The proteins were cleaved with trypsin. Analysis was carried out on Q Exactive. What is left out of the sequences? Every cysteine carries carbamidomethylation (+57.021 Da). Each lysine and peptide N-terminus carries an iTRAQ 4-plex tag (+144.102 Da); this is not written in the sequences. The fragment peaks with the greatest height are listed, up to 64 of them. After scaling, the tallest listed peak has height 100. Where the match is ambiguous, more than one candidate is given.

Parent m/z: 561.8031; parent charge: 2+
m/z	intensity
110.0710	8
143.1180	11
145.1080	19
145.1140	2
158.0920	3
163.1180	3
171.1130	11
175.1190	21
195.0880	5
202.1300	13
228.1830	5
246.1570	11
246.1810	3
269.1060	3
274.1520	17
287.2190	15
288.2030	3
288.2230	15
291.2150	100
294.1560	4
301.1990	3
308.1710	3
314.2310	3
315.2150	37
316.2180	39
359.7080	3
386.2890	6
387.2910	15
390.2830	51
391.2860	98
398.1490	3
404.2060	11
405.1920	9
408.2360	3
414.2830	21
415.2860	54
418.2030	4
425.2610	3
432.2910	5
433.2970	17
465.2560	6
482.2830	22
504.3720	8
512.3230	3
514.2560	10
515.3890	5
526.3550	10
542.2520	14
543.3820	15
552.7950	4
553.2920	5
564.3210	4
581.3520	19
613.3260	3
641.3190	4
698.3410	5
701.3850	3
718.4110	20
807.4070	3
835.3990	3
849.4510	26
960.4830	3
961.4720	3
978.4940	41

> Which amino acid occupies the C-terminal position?
R, that is, arginine.

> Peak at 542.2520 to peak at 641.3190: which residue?
For a gap of 99.0670, the match is valine (V), with residue mass 99.0684.

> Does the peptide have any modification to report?
No reportable modification.

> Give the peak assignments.
H immonium 110.0710
intact tag 145.1080
y1-NH3 158.0920
y1 175.1190
a1 246.1570
b1 274.1520
y2 288.2030
internal HVG 294.1560
internal GHL 308.1710
y6++ 359.7080
b2 405.1920
y3-NH3 408.2360
b6++ 418.2030
y3 425.2610
y4-NH3 465.2560
y4 482.2830
a3 514.2560
b3 542.2520
p-H2O++ 552.7950
p-NH3++ 553.2920
y5-NH3 564.3210
y5 581.3520
a4 613.3260
b4 641.3190
b5 698.3410
y6-NH3 701.3850
y6 718.4110
a6 807.4070
b6 835.3990
y7 849.4510

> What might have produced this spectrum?
EMHVGHLR, probability 0.99

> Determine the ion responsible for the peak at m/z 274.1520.
The peak at m/z 274.1520 is assigned to b1, which represents the first residue (E), charge 1+.

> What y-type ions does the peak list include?
y1, y2, y3, y4, y5, y6 and y7.

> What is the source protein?
Arginine--tRNA ligase, cytoplasmic (Rars1, Q9D0I9), residues 206 to 213.